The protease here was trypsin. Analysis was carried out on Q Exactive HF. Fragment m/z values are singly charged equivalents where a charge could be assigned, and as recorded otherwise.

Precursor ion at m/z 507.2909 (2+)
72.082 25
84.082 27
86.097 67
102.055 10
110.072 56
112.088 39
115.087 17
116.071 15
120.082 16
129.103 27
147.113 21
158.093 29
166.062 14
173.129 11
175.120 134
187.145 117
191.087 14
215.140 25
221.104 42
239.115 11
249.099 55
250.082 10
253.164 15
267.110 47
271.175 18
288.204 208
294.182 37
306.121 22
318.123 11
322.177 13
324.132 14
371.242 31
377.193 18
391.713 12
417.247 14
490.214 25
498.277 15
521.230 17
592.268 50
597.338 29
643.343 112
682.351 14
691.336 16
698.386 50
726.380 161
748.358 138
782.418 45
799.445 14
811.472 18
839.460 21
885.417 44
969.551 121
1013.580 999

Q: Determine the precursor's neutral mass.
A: Mass (neutral) 1012.567 Da, computed as (m/z − 1.00728) × 2.

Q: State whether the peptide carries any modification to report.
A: No, there is none to report.

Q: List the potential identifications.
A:
* TIRPEEIR | confident

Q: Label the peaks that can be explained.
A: [(86.097, "imm(L/I)"), (102.055, "imm(E)"), (112.088, "imm(R-NH3)"), (158.093, "y(1)-NH3"), (175.120, "y(1)"), (187.145, "a(2)"), (215.140, "b(2)"), (271.175, "y(2)-NH3"), (288.204, "y(2)"), (322.177, "y(5)++"), (371.242, "b(3)"), (391.713, "y(6)-NH3++"), (417.247, "y(3)"), (597.338, "b(5)"), (643.343, "y(5)"), (698.386, "a(6)"), (726.380, "b(6)"), (782.418, "y(6)-NH3"), (799.445, "y(6)"), (811.472, "a(7)"), (839.460, "b(7)"), (1013.580, "precursor")]

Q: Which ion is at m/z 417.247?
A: At m/z 417.247 the ion is y(3), which denotes the last 3 residues (EIR), charge 1+.

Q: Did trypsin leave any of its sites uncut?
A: No site was missed.